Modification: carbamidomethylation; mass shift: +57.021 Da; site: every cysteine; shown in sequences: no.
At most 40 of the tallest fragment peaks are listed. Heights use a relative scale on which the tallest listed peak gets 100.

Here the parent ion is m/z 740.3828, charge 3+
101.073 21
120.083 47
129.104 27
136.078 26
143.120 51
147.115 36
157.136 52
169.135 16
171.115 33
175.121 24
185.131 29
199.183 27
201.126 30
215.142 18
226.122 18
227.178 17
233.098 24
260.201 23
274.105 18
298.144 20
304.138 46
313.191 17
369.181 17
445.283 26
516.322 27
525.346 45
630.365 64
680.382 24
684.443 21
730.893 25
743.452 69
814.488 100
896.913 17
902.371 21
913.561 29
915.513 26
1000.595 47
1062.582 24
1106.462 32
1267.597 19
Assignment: SGETEDSTIADISVALNAGQIK
Est. probability: 99%
Theoretical neutral mass: 2218.0965 Da
Precursor error: +13.5 ppm
Intensity explained: 41%
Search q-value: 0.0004
Organism: Brochothrix thermosphacta
Residues whose order the peaks leave open: S1-E3, T4-D11, G19-Q20
Ions assigned:
101.073 21 Q immonium
120.083 47 ?
129.104 27 y1-H2O
136.078 26 ?
143.120 51 ?
147.115 36 y1
157.136 52 ?
169.135 16 ?
171.115 33 ?
175.121 24 ?
185.131 29 ?
199.183 27 ?
201.126 30 ?
215.142 18 ?
226.122 18 ?
227.178 17 ?
233.098 24 ?
260.201 23 y2
274.105 18 b3
298.144 20 ?
304.138 46 ?
313.191 17 ?
369.181 17 ?
445.283 26 y4
516.322 27 y5
525.346 45 ?
630.365 64 y6
680.382 24 ?
684.443 21 ?
730.893 25 ?
743.452 69 y7
814.488 100 y8
896.913 17 ?
902.371 21 ?
913.561 29 y9
915.513 26 ?
1000.595 47 y10
1062.582 24 ?
1106.462 32 b11
1267.597 19 ?
Likely also present: TMALFSATMPPAIK [z=2] - 233.098 -> b2, 304.138 -> b3, 525.346 -> y5, 915.513 -> y9, 1062.582 -> y10

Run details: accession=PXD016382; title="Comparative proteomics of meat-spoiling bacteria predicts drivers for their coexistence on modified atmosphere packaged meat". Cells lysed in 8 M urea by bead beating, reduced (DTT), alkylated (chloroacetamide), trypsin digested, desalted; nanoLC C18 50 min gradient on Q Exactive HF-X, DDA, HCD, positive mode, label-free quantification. Conditions of this sample: material: bacterial cells; medium: meat simulation medium; time: exponential growth phase. The protein sample was treated with trypsin for digestion. Peptides were fragmented with HCD and the spectra were recorded on Q Exactive HF-X.